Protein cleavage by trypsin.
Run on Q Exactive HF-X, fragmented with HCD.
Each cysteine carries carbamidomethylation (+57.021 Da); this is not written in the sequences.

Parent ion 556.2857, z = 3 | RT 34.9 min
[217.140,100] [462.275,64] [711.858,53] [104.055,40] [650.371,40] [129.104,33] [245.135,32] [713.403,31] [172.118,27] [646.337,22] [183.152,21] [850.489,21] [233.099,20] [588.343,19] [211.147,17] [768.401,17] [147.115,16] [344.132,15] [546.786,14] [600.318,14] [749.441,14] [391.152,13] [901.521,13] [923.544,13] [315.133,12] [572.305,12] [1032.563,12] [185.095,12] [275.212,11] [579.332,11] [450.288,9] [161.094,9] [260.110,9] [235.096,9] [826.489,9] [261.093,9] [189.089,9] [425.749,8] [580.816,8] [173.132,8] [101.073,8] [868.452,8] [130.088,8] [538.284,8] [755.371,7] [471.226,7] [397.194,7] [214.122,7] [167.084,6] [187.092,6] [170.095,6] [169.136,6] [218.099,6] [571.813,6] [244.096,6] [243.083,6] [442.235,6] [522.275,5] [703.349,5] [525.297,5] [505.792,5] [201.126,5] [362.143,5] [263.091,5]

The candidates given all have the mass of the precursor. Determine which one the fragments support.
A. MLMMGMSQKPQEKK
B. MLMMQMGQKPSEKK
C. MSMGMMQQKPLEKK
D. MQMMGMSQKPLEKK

B - MLMMQMGQKPSEKK. Matched ions (b and y): 7 for A, 10 for B, 3 for C and 5 for D.

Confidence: 99%
Ion assignments:
147.115	y1
275.212	y2
588.343	y5
901.521	y8
1032.563	y9
580.816	y10^2
646.337	y11^2
711.858	y12^2
768.401	y13^2
245.135	b2
129.104	y1-H2O
130.088	y1-NH3
826.489	y7-H2O
571.813	y10-H2O^2
572.305	y10-NH3^2
703.349	y12-NH3^2
217.140	a2
391.152	int. MMQ
442.235	int. KPSE
101.073	imm Q
104.055	imm M
Apparently also in the isolation window: EMTVAEFRK (2+), giving b2 261.093, b3 362.143, y3 450.288, y4 579.332, y5 650.371, y6 749.441, y7 850.489